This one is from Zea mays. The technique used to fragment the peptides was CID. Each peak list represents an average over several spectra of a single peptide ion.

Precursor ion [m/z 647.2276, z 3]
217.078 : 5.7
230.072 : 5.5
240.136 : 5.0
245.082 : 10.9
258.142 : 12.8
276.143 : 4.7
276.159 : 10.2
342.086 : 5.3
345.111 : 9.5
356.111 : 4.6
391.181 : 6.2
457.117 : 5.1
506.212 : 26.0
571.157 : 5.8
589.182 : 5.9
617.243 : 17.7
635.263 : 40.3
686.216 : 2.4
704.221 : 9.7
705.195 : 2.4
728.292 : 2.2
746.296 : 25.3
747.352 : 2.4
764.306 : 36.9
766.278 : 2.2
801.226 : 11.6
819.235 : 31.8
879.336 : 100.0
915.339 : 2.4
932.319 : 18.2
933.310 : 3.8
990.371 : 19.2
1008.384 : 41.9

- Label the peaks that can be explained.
  y2 = 276.159, y3 = 391.181, y4 = 506.212, y5 = 635.263, y6 = 764.306, y7 = 879.336, y8 = 1008.384, b3 = 230.072, b4 = 345.111, b6 = 589.182, b7 = 704.221, b8 = 819.235, b9 = 932.319, y2-18 = 258.142, y5-18 = 617.243, y6-18 = 746.296, y8-18 = 990.371, y16-17(2+) = 933.310, b6-18 = 571.157, b7-18 = 686.216, b8-18 = 801.226, internal-DE = 245.082

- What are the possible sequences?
  GGDDEDDDLEDEEDDEK - very strong